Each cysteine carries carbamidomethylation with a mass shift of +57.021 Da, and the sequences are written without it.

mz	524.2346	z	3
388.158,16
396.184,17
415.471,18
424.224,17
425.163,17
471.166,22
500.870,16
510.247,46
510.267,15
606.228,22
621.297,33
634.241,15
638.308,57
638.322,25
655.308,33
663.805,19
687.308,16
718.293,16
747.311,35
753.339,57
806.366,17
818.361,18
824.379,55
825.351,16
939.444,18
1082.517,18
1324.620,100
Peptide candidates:
#1 DMSHYIADQSFEK [near certain, 99%]
PTMs: none
Elemental formula: C68H99N17O24S
Calculated monoisotopic mass: 1569.6770 Da
Matched intensity: 63%
Bonds covered: 7 of 12
Measured neutral mass: 1569.682 Da
Residues whose order the peaks leave open: D1-M2, S3-H4, S10-K13
Interpreted peaks:
  471.166 b(4)
  510.247 y(4)
  621.297 y(5)-NH3
  634.241 b(5)
  638.308 y(5)
  747.311 b(6)
  753.339 y(6)
  806.366 y(7)-H2O
  818.361 b(7)
  824.379 y(7)
  1082.517 y(9)-H2O
  1324.620 y(11)

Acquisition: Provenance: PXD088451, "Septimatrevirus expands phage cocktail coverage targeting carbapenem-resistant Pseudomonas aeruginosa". The proteins had been digested by trypsin. Instrument = timsTOF HT.